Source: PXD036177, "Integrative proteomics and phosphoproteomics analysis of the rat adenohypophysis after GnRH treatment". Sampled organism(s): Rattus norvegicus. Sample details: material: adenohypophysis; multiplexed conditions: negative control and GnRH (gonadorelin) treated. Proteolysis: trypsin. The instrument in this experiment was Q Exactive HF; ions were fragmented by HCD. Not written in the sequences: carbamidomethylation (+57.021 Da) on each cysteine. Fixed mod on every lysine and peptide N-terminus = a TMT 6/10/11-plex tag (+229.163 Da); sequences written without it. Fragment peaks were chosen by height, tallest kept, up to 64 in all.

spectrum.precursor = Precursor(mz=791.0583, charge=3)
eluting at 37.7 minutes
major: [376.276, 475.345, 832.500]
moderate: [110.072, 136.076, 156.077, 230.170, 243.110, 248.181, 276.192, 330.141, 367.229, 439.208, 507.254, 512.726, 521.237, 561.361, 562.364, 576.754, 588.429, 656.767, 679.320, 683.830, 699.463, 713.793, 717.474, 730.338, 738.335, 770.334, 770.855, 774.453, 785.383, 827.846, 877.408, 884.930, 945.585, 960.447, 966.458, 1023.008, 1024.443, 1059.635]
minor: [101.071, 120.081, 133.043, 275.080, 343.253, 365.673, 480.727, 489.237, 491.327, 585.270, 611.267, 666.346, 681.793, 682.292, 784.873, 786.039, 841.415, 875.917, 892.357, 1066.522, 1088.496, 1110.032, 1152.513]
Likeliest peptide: HM[Oxidation]SEFM[Oxidation]QCNLDELVK
How sure: 0.99
Runners-up: -
Modifications: oxidation on M2 and oxidation on M6
Precursor mass error: +4.5 ppm
Bond coverage: 12 of 14
Source protein: Proteasome subunit alpha type-1 (Psma1, P18420)
Protein positions: 175-189
Protein's organism: Rattus norvegicus
Matched peaks:
101.07,Q immonium
110.07,H immonium
120.08,F immonium
133.04,C(cam) immonium
230.17,intact tag
275.08,int CN
365.67,b4^2
367.23,b1
376.28,y1
439.21,b5^2
475.35,y2
512.73,b6^2
576.75,b7^2
588.43,y3
656.77,b8^2
666.35,b4-CH4SO
699.46,y4-H2O
713.79,b9^2
717.47,y4
730.34,b4
770.33,b10^2
785.38,precursor-NH3^3
827.85,b11^2
832.50,y5
877.41,b5
945.59,y6
960.45,b6-CH4SO
1024.44,b6
1059.64,y7
1152.51,b7